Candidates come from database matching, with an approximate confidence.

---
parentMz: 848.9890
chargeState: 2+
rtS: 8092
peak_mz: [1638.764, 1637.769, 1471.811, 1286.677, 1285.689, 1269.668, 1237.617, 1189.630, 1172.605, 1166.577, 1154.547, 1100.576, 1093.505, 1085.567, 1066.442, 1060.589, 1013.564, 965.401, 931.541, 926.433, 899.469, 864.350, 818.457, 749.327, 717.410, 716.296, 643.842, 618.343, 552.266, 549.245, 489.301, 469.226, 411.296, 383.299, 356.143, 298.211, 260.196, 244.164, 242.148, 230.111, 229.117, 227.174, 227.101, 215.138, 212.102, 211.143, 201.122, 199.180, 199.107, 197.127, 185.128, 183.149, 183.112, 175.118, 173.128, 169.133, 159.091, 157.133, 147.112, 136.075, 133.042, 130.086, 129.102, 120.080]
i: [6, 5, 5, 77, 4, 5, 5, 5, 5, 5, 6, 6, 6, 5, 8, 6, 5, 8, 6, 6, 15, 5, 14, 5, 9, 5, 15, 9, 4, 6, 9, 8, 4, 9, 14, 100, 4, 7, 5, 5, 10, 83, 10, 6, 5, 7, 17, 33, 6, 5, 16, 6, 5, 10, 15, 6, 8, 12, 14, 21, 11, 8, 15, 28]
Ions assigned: 147.11 [y(1) +K], 260.20 [y(2) +L], 489.30 [y(4) +TQ], 618.34 [y(5) +E], 717.41 [y(6) +V], 818.46 [y(7) +T], 931.54 [y(8) +L], 1060.59 [y(9) +E], 1189.63 [y(10) +E], 1286.68 [y(11) +P], 643.84 [y(11)^2], 227.17 [b(2) +LL], 298.21 [b(3) +A], 411.30 [b(4) +L], 129.10 [y(1)-H2O], 130.09 [y(1)-NH3], 1172.61 [y(10)-NH3], 199.18 [a(2)], 383.30 [a(4)], 157.13 [int. LA-CO], 173.13 [int. TV-CO], 183.11 [int. TV-H2O], 183.15 [int. LP-CO], 185.13 [int. LA], 197.13 [int. LT-H2O], 199.11 [int. PE-CO], 201.12 [int. TV], 211.14 [int. LP], 212.10 [int. TQ-H2O], 215.14 [int. LT], 227.10 [int. PE], 229.12 [int. VE], 230.11 [int. TQ], 242.15 [int. QL], 356.14 [int. PEE], 469.23 [int. LPEE]
Possible identities:
1) LLALPEELTVETQLK (confidence 99%)
Modifications: none
Formula: C77H133N17O25
Precursor mass error: -1.4 ppm
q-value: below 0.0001
Source protein: Tumor necrosis factor receptor type 1-associated DEATH domain protein (TRADD, A0A2R2YUP0)
Species: Sparus aurata
Order taken from the database: T12-Q13

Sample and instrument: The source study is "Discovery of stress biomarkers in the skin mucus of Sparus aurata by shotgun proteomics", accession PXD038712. The sample was prepared from Sparus aurata. Conditions of this sample: material: skin mucus; treatment: hypoxia. The protease used was trypsin. Mass spectrometer used: Q Exactive.